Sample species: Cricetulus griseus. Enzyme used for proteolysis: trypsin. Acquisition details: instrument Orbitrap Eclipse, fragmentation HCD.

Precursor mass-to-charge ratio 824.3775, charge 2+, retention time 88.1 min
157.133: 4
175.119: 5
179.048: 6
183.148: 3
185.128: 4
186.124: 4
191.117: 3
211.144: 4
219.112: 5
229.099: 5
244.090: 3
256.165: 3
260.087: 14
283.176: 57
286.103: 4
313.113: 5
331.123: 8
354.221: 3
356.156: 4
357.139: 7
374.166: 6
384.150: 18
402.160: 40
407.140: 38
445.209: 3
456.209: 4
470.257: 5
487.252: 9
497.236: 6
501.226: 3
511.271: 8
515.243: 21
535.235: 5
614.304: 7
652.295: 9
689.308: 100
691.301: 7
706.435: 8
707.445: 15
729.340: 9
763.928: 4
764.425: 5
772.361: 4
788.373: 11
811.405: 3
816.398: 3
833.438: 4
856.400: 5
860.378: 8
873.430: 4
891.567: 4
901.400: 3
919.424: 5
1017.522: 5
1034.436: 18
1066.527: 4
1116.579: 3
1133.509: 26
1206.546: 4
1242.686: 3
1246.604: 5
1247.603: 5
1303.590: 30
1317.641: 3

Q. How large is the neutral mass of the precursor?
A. The value is 1646.740 Da, the product of (m/z − 1.00728) and 2.

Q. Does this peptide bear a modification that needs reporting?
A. Yes. Modification list: carbamidomethylation on C16.

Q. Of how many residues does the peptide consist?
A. Number of residues: 16.

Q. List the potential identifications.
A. SGDAAIVDMVPGKPMC(cam)
Probability correct: 0.99

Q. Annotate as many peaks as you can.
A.
- int(AI-28), 157.133
- y_1, 179.048
- int(AI), 185.128
- int(GK), 186.124
- int(PM), 229.099
- int(GDA), 244.090
- int(AAI), 256.165
- b_3, 260.087
- int(PGK), 283.176
- b_4-18, 313.113
- b_4, 331.123
- a_5, 374.166
- b_5-18, 384.150
- b_5, 402.160
- y_3, 407.140
- int(VDMV), 445.209
- a_6, 487.252
- b_6-18, 497.236
- int(PGKPM), 511.271
- b_6, 515.243
- y_4, 535.235
- b_7, 614.304
- y_6, 689.308
- b_8, 729.340
- y_7, 788.373
- b_9, 860.378
- y_8, 919.424
- y_9, 1034.436
- y_10, 1133.509
- y_11, 1246.604
- y_11 M+1, 1247.603
- y_12, 1317.641

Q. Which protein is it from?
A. Elongation factor 1-alpha 1 (EEF1A1, P62629), residues 396 to 411 (shared; other genes: 4).

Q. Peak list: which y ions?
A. y1, y3, y4, y6, y7, y8, y9, y10, y11 and y12.